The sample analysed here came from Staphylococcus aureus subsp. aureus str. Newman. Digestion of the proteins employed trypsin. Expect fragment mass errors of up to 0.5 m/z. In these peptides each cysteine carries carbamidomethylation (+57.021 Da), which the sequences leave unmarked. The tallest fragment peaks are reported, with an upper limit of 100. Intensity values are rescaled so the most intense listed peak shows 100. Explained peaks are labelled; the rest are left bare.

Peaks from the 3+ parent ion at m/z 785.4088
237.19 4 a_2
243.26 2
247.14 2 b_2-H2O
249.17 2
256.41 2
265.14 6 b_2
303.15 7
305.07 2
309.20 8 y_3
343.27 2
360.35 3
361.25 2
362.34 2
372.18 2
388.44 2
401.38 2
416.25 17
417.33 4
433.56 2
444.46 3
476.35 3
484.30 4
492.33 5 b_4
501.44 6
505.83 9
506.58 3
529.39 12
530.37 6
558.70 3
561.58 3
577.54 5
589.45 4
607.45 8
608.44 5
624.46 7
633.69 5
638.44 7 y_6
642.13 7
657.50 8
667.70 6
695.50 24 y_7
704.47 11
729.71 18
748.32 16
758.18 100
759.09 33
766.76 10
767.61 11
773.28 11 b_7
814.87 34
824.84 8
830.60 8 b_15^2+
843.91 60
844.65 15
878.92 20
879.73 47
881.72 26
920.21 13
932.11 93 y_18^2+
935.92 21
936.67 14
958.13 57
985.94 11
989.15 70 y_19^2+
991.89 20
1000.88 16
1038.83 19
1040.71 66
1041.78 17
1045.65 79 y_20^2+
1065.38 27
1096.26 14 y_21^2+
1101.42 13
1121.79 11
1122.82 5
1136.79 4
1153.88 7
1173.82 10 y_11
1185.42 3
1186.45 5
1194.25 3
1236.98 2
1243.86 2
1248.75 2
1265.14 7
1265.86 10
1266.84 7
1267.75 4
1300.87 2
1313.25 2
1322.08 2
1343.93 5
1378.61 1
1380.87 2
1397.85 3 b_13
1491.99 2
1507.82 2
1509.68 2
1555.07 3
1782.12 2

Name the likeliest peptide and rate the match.
  YTINPAITHGISEYVGSIEPGK(+8) | confident

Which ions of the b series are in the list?
b2, b4, b7, b13 and b15.